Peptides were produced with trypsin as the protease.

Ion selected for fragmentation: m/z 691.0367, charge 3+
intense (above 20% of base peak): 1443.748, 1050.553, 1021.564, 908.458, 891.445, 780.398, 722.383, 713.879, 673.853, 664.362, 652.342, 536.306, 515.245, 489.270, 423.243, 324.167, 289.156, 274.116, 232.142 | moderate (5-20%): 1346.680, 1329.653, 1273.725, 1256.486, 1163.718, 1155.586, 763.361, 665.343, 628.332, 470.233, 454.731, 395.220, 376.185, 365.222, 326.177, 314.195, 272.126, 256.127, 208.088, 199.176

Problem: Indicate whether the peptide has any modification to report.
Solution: None to report.

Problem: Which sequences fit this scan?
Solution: IISWQPPEVIQQYLSGGR
Estimated confidence: confident
Alternatives: none

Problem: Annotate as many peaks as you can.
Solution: y2 at 232.142, y3 at 289.156, y4 at 376.185, y5 at 489.270, y6 at 652.342, y7 at 780.398, y8 at 908.458, y8 2+ at 454.731, y9 at 1021.564, y12 at 1346.680, y12 2+ at 673.853, y13 at 1443.748, y13 2+ at 722.383, b3 at 314.195, b5 at 628.332, b9 at 1050.553, y3-NH3 at 272.126, y7-NH3 at 763.361, y8-NH3 at 891.445, y12-NH3 at 1329.653, y12-NH3 2+ at 665.343, y13-NH3 2+ at 713.879, b11-H2O at 1273.725, a2 at 199.176, int(SW) at 274.116, int(PPEVI) at 536.306, int(PPEVIQ) at 664.362

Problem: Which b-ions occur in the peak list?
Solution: b3, b5 and b9.